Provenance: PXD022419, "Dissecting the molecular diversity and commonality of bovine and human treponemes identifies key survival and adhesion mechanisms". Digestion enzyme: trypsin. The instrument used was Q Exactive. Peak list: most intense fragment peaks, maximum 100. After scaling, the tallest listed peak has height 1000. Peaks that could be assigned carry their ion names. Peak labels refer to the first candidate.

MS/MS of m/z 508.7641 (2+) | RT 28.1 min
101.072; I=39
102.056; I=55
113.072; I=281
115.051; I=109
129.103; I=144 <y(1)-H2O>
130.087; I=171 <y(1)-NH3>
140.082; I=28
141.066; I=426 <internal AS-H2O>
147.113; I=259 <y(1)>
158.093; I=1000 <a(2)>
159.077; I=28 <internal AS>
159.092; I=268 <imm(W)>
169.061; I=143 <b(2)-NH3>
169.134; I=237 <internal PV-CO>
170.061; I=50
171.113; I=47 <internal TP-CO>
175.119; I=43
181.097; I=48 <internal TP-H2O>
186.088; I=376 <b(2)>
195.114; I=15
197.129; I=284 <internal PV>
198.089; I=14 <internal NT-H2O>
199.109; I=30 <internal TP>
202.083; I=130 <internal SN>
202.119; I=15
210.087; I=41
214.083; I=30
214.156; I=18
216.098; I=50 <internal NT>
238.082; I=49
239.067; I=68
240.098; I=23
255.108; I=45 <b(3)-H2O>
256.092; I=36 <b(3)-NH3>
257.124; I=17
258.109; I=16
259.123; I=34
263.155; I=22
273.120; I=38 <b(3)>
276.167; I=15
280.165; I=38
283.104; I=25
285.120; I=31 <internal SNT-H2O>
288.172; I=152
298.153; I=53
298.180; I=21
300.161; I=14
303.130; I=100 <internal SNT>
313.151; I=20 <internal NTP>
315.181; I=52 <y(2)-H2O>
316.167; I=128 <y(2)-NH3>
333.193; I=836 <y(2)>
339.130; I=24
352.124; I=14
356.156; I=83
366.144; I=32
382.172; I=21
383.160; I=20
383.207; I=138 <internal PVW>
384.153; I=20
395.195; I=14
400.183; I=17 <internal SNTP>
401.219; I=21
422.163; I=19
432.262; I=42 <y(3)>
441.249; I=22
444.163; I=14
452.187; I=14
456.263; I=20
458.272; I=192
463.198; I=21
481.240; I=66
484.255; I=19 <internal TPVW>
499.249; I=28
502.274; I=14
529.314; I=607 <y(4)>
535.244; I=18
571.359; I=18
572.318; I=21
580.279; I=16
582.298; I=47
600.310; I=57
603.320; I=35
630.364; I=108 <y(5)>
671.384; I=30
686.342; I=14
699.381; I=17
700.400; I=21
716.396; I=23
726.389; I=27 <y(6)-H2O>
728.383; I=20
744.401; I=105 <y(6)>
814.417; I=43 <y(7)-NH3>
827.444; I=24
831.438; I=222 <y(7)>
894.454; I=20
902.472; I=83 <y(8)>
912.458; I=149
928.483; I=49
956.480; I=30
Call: NASNTPVWK
Confidence in the match: 0.99
Formula: C45H69N13O14
Monoisotopic mass: 1015.5087 Da
Precursor error: +4.9 ppm
Bonds covered: 8 of 8
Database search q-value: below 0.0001
Source protein: 4Fe-4S ferredoxin-type domain-containing protein (HMPREF9195_02062, A0AA87TFS3)
Residues the ladder does not order: none